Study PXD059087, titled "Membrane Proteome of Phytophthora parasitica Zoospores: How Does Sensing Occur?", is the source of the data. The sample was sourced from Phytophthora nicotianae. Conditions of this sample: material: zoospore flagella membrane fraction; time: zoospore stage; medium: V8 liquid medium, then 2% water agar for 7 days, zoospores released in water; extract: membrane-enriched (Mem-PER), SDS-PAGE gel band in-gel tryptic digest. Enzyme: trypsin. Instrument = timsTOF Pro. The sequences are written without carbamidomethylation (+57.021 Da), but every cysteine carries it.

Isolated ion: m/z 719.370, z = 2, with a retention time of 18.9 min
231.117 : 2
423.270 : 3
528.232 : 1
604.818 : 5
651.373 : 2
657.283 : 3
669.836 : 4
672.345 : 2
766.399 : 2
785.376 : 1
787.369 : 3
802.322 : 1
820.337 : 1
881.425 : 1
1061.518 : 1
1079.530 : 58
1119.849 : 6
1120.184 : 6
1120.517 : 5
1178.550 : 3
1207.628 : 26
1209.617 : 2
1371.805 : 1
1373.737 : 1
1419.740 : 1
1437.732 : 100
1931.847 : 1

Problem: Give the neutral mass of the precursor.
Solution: The m/z less the proton mass (1.00728), all multiplied by 2, is 1436.725 Da.

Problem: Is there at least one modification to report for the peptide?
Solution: No.

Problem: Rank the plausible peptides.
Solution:
* VMKPTDDVEYLK [almost certain, 99%]

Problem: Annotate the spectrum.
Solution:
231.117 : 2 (b2+)
423.270 : 3 (none)
528.232 : 1 (internal PTDDV)
604.818 : 5 (none)
651.373 : 2 (y5+)
657.283 : 3 (none)
669.836 : 4 (y11++)
672.345 : 2 (b6+)
766.399 : 2 (y6+)
785.376 : 1 (none)
787.369 : 3 (b7+)
802.322 : 1 (none)
820.337 : 1 (none)
881.425 : 1 (y7+)
1061.518 : 1 (y9-H2O+)
1079.530 : 58 (y9+)
1119.849 : 6 (none)
1120.184 : 6 (none)
1120.517 : 5 (none)
1178.550 : 3 (b10+)
1207.628 : 26 (y10+)
1209.617 : 2 (none)
1371.805 : 1 (none)
1373.737 : 1 (none)
1419.740 : 1 (none)
1437.732 : 100 (precursor+)
1931.847 : 1 (none)

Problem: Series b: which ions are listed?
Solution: b2, b6, b7 and b10.

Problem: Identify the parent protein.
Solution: Transmembrane 9 superfamily member (AM587_10010987, W2KE28), residues 140 to 151; number of other genes with the same peptide: 2.

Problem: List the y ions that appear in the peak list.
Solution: y5, y6, y7, y9, y10 and y11.